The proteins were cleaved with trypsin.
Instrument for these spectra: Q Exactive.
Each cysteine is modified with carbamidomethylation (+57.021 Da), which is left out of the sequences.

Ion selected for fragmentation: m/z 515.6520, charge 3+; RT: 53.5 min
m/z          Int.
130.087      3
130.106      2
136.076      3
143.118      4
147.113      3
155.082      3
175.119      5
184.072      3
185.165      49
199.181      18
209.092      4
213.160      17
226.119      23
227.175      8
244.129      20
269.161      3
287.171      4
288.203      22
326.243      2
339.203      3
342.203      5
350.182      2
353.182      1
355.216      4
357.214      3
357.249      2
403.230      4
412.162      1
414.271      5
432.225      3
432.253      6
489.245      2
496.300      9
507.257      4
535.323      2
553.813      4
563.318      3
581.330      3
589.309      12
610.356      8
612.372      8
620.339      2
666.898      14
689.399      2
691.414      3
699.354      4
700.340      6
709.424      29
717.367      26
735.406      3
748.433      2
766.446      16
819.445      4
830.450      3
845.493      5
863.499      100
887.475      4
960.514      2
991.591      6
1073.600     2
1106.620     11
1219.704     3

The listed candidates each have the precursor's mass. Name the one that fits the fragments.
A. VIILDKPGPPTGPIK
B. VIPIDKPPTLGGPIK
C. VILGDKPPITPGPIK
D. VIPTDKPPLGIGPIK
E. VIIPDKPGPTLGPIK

VIILDKPGPPTGPIK, labeled A. In terms of matched b and y ions, the counts are 18 for A, 5 for B, 9 for C, 5 for D and 8 for E.

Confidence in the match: 99%
Fragment matches: 863.499 [y9], 185.165 [a2], 709.424 [y7], 244.129 [DK internal], 199.181 [II-CO internal], 213.160 [b2], 766.446 [y8], 666.898 [y13++], 1106.620 [y11], 496.300 [y10++], 610.356 [y12++], 612.372 [y6], 227.175 [II internal], 432.253 [y9++], 991.591 [y10], 414.271 [y4], 845.493 [y9-H2O], 342.203 [ILD internal], 507.257 [PGPPTG internal], 553.813 [y11++], 355.216 [y7++], 155.082 [PG internal], 691.414 [y7-H2O], 1219.704 [y12], 357.214 [LDK internal], 130.087 [y1-NH3], 147.113 [y1], 563.318 [PPTGPI internal], 357.249 [y3], 748.433 [y8-H2O], 326.243 [b3], 353.182 [GPPT internal]